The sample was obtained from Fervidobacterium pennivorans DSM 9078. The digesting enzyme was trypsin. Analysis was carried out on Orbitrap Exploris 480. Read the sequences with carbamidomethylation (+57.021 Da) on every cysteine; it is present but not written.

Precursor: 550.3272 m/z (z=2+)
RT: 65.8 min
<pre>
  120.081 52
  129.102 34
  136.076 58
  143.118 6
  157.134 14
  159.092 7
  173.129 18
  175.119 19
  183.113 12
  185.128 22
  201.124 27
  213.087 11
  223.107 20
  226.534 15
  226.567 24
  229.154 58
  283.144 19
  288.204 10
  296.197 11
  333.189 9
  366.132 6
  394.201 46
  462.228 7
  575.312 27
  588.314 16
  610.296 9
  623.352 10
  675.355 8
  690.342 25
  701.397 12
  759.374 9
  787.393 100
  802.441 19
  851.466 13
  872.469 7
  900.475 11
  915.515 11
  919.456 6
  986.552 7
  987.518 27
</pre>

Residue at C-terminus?
That is arginine (R).

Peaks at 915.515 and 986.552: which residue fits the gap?
The distance between the peaks is 71.037, which fits the residue mass of alanine (A), 71.037.

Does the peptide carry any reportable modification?
No.

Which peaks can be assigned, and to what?
175.12 y1 +R, 288.20 y2 +L, 588.31 y5 +GNE, 701.40 y6 +L, 802.44 y7 +T, 915.52 y8 +L, 986.55 y9 +A, 185.13 b2 +IA, 157.13 a2

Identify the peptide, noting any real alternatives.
{"IALTLGNELR": "confident"}

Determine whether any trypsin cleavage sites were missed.
None present.

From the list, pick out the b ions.
b2.

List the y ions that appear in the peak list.
y1, y2, y5, y6, y7, y8 and y9.